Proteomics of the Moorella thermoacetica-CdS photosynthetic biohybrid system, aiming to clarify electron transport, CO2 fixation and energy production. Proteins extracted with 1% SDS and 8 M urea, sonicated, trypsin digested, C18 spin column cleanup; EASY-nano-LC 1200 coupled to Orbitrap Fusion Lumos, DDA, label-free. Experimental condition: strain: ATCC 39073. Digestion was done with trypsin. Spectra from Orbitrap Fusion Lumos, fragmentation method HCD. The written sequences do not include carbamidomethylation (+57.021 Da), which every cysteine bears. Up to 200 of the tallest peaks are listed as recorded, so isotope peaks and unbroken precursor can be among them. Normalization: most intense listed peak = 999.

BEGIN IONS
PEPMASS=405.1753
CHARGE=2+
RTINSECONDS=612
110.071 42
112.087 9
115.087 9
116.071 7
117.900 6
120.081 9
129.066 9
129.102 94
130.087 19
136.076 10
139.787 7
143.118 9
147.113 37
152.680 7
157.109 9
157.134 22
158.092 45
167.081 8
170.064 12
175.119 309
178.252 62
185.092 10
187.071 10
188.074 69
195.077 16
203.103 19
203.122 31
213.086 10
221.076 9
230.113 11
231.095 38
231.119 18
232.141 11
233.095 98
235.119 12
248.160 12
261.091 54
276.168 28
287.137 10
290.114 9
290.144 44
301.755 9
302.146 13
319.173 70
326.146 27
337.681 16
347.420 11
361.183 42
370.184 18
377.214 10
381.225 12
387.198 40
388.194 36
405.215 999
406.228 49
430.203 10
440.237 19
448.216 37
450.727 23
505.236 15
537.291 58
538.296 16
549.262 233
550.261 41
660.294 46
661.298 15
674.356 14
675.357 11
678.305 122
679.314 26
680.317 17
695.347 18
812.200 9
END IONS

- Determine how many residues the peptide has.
  Its length is 7 residues.

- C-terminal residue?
  R, arginine.

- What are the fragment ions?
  [(112.087, "Imm-R-NH3"), (157.109, "y(1)-H2O"), (158.092, "y(1)-NH3"), (175.119, "y(1)"), (232.141, "y(2)"), (233.095, "a(2)"), (261.091, "b(2)"), (302.146, "y(3)-NH3"), (319.173, "y(3)"), (430.203, "y(4)-H2O"), (448.216, "y(4)"), (549.262, "y(5)"), (550.261, "y(5) 13C"), (660.294, "y(6)-H2O"), (661.298, "y(6)-H2O 13C"), (678.305, "y(6)"), (679.314, "y(6) 13C"), (680.317, "y(6) 13C2")]

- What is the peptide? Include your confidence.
  METESGR
Reliability: 99%

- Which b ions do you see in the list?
  b2.

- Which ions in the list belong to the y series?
  y1, y2, y3, y4, y5 and y6.